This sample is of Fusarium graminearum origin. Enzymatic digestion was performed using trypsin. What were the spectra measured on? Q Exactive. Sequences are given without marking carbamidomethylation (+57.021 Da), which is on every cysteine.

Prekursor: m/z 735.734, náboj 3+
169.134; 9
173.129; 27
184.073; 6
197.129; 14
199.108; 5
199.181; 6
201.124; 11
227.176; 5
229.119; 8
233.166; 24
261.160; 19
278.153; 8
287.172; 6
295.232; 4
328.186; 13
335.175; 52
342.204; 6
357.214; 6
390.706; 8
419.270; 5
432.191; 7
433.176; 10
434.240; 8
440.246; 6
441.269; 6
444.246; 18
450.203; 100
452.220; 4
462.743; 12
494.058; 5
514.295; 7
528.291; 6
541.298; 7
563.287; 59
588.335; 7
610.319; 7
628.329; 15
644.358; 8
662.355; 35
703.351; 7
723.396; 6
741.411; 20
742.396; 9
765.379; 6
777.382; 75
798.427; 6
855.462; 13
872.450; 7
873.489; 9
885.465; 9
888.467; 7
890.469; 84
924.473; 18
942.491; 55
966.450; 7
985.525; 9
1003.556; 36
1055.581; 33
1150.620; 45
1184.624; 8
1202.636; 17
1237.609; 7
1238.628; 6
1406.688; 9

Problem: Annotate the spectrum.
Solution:
| m/z | ion |
|---|---|
| 173.129 | a(2) |
| 199.181 | internal LL-CO |
| 201.124 | b(2) |
| 227.176 | internal LL |
| 229.119 | internal LD |
| 233.166 | internal IF-CO |
| 261.160 | internal IF |
| 278.153 | y(2) |
| 328.186 | internal LDV |
| 335.175 | y(3) |
| 342.204 | internal LLD |
| 357.214 | internal LKD |
| 432.191 | y(4)-H2O |
| 433.176 | y(4)-NH3 |
| 441.269 | internal LLDV |
| 444.246 | b(4) |
| 450.203 | y(4) |
| 462.743 | b(10)-H2O++ |
| 528.291 | b(11)++ |
| 541.298 | b(5) |
| 563.287 | y(5) |
| 610.319 | b(6)-H2O |
| 628.329 | b(6) |
| 662.355 | y(6) |
| 723.396 | b(7)-H2O |
| 741.411 | b(7) |
| 777.382 | y(7) |
| 872.450 | y(8)-H2O |
| 885.465 | b(9) |
| 890.469 | y(8) |
| 924.473 | b(10)-H2O |
| 942.491 | b(10) |
| 1003.556 | y(9) |
| 1055.581 | b(11) |
| 1150.620 | y(10) |
| 1184.624 | b(12)-H2O |
| 1202.636 | b(12) |

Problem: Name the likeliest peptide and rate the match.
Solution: SLKDPSIGSGIFLLDVLN[+0.9840]GMK [very strong, 99%]